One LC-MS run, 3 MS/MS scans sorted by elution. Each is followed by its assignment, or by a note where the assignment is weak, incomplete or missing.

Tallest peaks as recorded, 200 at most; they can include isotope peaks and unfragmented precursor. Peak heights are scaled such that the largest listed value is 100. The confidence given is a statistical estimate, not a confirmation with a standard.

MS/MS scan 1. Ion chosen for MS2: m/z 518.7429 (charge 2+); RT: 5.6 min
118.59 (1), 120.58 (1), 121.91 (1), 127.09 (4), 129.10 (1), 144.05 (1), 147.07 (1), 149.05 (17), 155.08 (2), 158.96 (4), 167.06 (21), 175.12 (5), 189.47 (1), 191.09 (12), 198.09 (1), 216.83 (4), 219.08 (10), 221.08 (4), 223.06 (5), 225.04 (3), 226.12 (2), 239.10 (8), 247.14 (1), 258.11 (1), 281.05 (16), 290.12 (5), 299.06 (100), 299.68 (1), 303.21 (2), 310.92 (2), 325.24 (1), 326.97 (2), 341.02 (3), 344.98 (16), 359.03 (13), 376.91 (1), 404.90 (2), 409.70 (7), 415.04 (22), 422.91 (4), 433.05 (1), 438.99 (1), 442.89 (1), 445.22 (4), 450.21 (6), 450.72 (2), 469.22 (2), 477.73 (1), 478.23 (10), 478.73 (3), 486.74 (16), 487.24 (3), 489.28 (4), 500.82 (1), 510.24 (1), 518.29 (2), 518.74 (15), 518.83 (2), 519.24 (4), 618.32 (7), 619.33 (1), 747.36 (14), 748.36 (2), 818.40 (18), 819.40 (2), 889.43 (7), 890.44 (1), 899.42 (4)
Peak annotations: [(155.08, "b2-64"), (175.12, "y1"), (191.09, "a2"), (219.08, "b2"), (226.12, "b3-64"), (290.12, "b3"), (303.21, "y2"), (409.70, "y6^2"), (445.22, "y7^2"), (486.74, "p-64^2"), (487.24, "p-64^2 M+1"), (489.28, "y3"), (518.74, "p^2"), (519.24, "p^2 M+1"), (618.32, "y4"), (619.33, "y4 M+1"), (747.36, "y5"), (748.36, "y5 M+1"), (818.40, "y6"), (819.40, "y6 M+1"), (889.43, "y7"), (890.44, "y7 M+1")]
Possible peptides: {"M(ox)AAEEE(cam)KR": 0.65, "M(ox)AAEE(cam)EKR": 0.05}

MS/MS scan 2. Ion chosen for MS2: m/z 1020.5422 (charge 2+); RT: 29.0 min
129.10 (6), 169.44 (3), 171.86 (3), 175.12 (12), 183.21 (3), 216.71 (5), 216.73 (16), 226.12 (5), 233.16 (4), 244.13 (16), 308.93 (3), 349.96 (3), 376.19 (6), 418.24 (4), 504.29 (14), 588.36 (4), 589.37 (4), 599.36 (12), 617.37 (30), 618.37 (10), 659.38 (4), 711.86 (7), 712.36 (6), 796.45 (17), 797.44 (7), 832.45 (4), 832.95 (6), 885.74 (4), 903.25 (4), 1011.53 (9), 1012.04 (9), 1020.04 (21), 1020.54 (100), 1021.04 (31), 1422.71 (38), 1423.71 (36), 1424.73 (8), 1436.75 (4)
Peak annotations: [(175.12, "y1"), (226.12, "int(PQ)"), (233.16, "a2"), (244.13, "int(DK)"), (376.19, "b3"), (418.24, "y3"), (504.29, "b4"), (588.36, "y5"), (599.36, "b5-18"), (617.37, "b5"), (618.37, "b5 M+1"), (659.38, "y6"), (711.86, "y13^2"), (796.45, "y7"), (797.44, "y7 M+1"), (832.45, "y15^2"), (832.95, "y15^2 M+1"), (1011.53, "p-17^2"), (1012.04, "p-17^2 M+1"), (1020.04, "p^2"), (1020.54, "p^2 M+1"), (1021.04, "p^2 M+2"), (1422.71, "y13"), (1423.71, "y13 M+1")]
Possible peptides: {"FLDKLPQQTGDHAGIKDR picked at isotope +1": 0.90}
Mods: none
Share of listed intensity explained: 85%
From protein: Stimulator of interferon genes protein (STING1, Q86WV6)
Species: Homo sapiens

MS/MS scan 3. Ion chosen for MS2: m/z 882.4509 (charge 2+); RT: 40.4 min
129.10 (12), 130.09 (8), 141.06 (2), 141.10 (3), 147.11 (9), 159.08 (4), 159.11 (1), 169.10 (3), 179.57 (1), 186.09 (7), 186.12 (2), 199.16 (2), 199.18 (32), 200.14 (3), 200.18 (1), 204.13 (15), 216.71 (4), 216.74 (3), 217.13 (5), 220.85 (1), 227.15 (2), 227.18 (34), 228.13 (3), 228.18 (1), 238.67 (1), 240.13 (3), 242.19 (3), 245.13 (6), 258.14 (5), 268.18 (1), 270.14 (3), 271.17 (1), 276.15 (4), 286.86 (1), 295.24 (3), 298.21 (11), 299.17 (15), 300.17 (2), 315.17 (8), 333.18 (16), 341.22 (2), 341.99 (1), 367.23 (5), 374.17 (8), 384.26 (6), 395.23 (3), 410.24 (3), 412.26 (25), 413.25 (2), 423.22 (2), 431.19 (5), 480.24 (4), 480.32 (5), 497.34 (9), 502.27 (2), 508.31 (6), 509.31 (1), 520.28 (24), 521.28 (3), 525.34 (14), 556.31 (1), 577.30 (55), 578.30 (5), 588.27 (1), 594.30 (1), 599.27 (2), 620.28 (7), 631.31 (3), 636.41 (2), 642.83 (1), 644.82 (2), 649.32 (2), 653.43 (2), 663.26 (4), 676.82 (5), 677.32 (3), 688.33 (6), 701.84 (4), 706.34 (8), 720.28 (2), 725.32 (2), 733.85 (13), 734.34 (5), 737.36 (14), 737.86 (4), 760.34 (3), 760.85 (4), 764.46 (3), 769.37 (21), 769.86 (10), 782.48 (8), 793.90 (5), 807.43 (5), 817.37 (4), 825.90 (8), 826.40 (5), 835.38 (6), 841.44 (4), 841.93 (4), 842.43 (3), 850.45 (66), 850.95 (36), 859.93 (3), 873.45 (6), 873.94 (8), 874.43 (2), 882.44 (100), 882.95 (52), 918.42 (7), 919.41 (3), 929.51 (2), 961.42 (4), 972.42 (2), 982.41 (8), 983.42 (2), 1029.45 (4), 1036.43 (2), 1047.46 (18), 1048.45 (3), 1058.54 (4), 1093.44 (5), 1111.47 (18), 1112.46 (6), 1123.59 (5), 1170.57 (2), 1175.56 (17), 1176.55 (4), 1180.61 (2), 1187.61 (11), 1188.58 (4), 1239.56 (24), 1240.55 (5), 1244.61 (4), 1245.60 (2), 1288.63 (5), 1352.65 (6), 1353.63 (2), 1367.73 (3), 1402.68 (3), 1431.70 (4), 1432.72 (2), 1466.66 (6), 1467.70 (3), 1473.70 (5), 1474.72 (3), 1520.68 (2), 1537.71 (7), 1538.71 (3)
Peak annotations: [(129.10, "y1-18"), (130.09, "y1-17"), (147.11, "y1"), (186.09, "int(AN)"), (199.18, "a2"), (200.14, "int(NL-28)"), (200.18, "a2 M+1"), (217.13, "int(PF-28)"), (227.18, "b2"), (228.13, "int(NL)"), (228.18, "b2 M+1"), (240.13, "int(KE-18)"), (242.19, "int(LK)"), (245.13, "int(PF)"), (258.14, "int(KE)"), (298.21, "b3"), (299.17, "int(LAN)"), (300.17, "int(LAN) M+1"), (315.17, "y2-18"), (333.18, "y2"), (374.17, "int(EPF)"), (384.26, "a4"), (395.23, "b4-17"), (412.26, "b4"), (431.19, "int(PFE(cam))"), (480.24, "y3"), (497.34, "a5"), (508.31, "b5-17"), (525.34, "b5"), (577.30, "y4"), (578.30, "y4 M+1"), (594.30, "b10^2"), (620.28, "y9^2"), (636.41, "b6-17"), (642.83, "b11^2"), (653.43, "b6"), (676.82, "y10^2"), (677.32, "y10^2 M+1"), (688.33, "y5-18"), (706.34, "y5"), (725.32, "y11-17^2"), (733.85, "y11^2"), (734.34, "y11^2 M+1"), (737.36, "y12-64^2"), (737.86, "y12-64^2 M+1"), (760.34, "y12-18^2"), (760.85, "y12-17^2"), (764.46, "b7-18"), (769.37, "y12^2"), (769.86, "y12^2 M+1"), (782.48, "b7"), (817.37, "y6-18"), (825.90, "y13^2"), (826.40, "y13^2 M+1"), (835.38, "y6"), (850.45, "p-64^2"), (850.95, "p-64^2 M+1"), (873.45, "p-18^2"), (873.94, "p-17^2"), (918.42, "y7-64"), (919.41, "y7-64 M+1"), (929.51, "b8"), (982.41, "y7"), (983.42, "y7 M+1"), (1047.46, "y8-64"), (1058.54, "b9"), (1093.44, "y8-18"), (1111.47, "y8"), (1112.46, "y8 M+1"), (1170.57, "b10-17"), (1175.56, "y9-64"), (1176.55, "y9-64 M+1"), (1187.61, "b10"), (1239.56, "y9"), (1352.65, "y10"), (1367.73, "b12-64"), (1402.68, "y11-64"), (1431.70, "b12"), (1466.66, "y11"), (1520.68, "y12-17"), (1537.71, "y12"), (1538.71, "y12 M+1")]
Possible peptides: {"LLANLKEM(ox)EEPFE(cam)K": 0.75}

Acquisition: The specimen is from Homo sapiens. The peptides come from proteins digested with trypsin. MS2 spectra: HCD, acquired on Q Exactive.